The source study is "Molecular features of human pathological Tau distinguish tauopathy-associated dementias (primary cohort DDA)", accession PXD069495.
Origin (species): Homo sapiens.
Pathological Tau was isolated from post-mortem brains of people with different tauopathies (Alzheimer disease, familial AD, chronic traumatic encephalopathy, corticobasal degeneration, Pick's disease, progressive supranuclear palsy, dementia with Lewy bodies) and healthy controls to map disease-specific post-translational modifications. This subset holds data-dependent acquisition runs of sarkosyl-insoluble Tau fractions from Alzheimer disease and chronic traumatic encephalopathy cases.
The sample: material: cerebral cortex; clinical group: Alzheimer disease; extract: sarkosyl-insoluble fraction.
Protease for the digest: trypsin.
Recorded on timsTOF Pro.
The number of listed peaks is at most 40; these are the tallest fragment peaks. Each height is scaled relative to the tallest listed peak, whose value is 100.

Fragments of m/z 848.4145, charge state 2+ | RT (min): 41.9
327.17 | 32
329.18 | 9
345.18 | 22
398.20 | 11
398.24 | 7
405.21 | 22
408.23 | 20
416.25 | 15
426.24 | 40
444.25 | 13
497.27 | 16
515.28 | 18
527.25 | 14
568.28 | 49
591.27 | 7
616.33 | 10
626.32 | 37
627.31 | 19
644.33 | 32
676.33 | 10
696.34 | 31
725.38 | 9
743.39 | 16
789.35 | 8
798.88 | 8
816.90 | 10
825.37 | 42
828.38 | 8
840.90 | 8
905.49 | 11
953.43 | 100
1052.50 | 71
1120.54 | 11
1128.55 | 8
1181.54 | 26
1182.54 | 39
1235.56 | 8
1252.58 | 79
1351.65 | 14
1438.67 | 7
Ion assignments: b4-18 (327.17), int. ASVA (329.18), b4 (345.18), y3 (405.21), a5 (416.25), b5-18 (426.24), b5 (444.25), b6-18 (497.27), b6 (515.28), y4 (568.28), y9^2 (591.27), a7 (616.33), b7-18 (626.32), b7 (644.33), y11^2 (676.33), y5 (696.34), b8-18 (725.38), b8 (743.39), y14^2 (798.88), y6 (825.37), y7 (953.43), y8 (1052.50), b11 (1128.55), y9 (1181.54), y10-17 (1235.56), y10 (1252.58), y11 (1351.65), y12 (1438.67)
What it could be:
- VSASVAEVQEQYTER [secure]
Formula: C71H114N20O28
Theoretical neutral mass: 1694.8111 Da
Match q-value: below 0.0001
Source protein: Inverted formin-2 (INF2, Q27J81)
Location: 854-868
Taxon: Homo sapiens
Measured neutral mass: 1694.814 Da
Residues whose order the peaks leave open: S2-A3, T13-R15